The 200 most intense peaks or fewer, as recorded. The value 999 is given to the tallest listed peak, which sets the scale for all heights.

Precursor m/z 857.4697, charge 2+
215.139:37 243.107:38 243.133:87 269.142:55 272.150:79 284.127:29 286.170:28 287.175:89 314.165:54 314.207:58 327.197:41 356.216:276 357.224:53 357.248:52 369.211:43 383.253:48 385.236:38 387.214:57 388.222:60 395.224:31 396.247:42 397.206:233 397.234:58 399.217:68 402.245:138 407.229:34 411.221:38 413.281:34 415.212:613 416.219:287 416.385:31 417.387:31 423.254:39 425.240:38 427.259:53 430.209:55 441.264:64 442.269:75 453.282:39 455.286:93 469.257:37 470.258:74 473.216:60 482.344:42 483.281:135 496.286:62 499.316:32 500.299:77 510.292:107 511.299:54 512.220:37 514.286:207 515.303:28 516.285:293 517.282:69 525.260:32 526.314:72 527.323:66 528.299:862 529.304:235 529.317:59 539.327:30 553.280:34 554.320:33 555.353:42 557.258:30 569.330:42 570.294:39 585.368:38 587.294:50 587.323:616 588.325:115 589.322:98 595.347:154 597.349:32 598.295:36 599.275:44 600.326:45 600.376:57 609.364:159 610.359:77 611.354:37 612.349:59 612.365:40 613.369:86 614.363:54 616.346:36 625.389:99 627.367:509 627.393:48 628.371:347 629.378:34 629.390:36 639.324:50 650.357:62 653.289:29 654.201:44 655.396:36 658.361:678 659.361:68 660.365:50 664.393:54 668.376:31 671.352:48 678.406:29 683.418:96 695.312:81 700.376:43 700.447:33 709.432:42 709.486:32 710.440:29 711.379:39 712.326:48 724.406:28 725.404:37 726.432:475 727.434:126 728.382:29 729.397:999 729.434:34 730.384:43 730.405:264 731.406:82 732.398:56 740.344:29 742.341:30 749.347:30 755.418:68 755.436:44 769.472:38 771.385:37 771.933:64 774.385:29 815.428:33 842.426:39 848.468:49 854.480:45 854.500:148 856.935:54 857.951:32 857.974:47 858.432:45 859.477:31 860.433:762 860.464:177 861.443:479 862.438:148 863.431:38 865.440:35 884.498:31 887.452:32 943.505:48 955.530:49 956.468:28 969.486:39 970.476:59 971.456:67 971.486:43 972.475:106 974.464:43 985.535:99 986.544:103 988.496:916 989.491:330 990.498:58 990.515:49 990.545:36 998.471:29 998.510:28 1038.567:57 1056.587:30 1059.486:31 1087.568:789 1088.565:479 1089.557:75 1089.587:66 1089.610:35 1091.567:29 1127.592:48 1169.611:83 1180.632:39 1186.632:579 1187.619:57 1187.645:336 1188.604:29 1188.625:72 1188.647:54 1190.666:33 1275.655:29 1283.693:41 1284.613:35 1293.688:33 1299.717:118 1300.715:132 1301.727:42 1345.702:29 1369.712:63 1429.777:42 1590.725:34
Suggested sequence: TAIEIVVQMAAANGIGR
Reliability: 99%
Modifications: none; Formula: C73H128N22O23S; Monoisotopic mass: 1712.9243 Da; Precursor error: +0.3 ppm; Explained intensity: 66%; Bond coverage: 12 of 16; Protein's organism: Homo sapiens; Order not fixed by the main ion series: T1-I3, I15-R17
Interpreted peaks:
215.139,internal IE-CO
243.107,internal ANG
243.133,internal IE
286.170,b3
356.216,internal IEI
397.206,b4-H2O
402.245,y4
415.212,b4
416.219,b4 iso1
430.209,internal VQMA
455.286,internal IEIV
510.292,b5-H2O
511.299,b5-H2O iso1
516.285,y5
528.299,b5
529.304,b5 iso1
570.294,y6-NH3
587.323,y6
588.325,y6 iso1
609.364,b6-H2O
627.367,b6
628.371,b6 iso1
629.378,b6 iso2
650.357,y13²⁺
658.361,y7
659.361,y7 iso1
660.365,y7 iso2
726.432,b7
727.434,b7 iso1
729.397,y8
730.405,y8 iso1
731.406,y8 iso2
848.468,p-H2O²⁺
854.500,b8
860.433,y9
861.443,y9 iso1
971.456,y10-NH3
985.535,b9
986.544,b9 iso1
988.496,y10
989.491,y10 iso1
990.498,y10 iso2
1038.567,b10-H2O
1056.587,b10
1087.568,y11
1088.565,y11 iso1
1127.592,b11
1169.611,y12-NH3
1180.632,b12-H2O
1186.632,y12
1187.645,y12 iso1
1188.647,y12 iso2
1299.717,y13
1300.715,y13 iso1
1301.727,y13 iso2
1369.712,b14

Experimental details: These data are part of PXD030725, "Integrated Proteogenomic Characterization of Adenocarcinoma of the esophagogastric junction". Sample source (organism): Homo sapiens. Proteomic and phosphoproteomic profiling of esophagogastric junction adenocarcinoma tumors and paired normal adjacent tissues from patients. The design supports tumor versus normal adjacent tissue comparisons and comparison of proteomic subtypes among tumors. Enzyme used for proteolysis: trypsin. For these measurements the instrument was autoflex.